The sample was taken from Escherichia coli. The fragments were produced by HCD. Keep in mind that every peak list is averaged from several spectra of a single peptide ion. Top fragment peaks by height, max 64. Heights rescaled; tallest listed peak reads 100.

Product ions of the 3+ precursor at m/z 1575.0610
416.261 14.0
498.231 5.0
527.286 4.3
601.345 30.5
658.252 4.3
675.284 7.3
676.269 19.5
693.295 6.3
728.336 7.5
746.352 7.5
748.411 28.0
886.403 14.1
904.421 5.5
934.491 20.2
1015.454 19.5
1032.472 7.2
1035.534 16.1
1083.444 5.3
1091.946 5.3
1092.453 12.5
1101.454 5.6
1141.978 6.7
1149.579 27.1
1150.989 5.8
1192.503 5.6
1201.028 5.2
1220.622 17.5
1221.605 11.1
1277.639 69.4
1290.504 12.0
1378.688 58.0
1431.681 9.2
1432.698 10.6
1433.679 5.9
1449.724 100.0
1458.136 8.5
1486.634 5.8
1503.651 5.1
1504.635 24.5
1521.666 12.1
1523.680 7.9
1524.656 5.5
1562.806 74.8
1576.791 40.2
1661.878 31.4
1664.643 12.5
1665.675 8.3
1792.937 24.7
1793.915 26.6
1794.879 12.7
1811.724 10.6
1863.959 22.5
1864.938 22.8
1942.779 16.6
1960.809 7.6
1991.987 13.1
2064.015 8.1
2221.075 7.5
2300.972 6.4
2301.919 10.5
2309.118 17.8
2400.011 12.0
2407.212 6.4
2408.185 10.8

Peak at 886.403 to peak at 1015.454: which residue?
The gap equals 129.051 and corresponds to glutamate (E), which has a residue mass of 129.043.

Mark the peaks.
mz,ion
1449.724,y14
1562.806,y15
1277.639,y12
1378.688,y13
1661.878,y16
601.345,y6
748.411,y7
1149.579,y10
1793.915,y17 M+1
1792.937,y17
1504.635,b13
1864.938,y18 M+1
1863.959,y18
934.491,y8
676.269,b6
1015.454,b9
1220.622,y11
1035.534,y9
886.403,b8
416.261,y4
1991.987,y19
1290.504,b11
1221.605,y11 M+1
2408.185,y24 M+1
1811.724,b15
1432.698,y14-NH3
2407.212,y24
1433.679,y14-NH3 M+1
1486.634,b13-H2O
658.252,b6-H2O
527.286,y5-NH3

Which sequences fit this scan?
{"Q(-17.03)PEHSNPLEC(+57.02)DTLC(+57.02)FM(+15.99)GTTVVSGTAQAMVIATGANTWFGQLAGR": "90%", "Q(-17.03)PEHSNPLEC(+57.02)DTLC(+57.02)FMGTTVVSGTAQAM(+15.99)VIATGANTWFGQLAGR": "10%"}
The fragments leave the site open.

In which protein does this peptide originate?
Magnesium-transporting ATPase, P-type 1 (mgtA, P0ABB8), residues 227 to 270.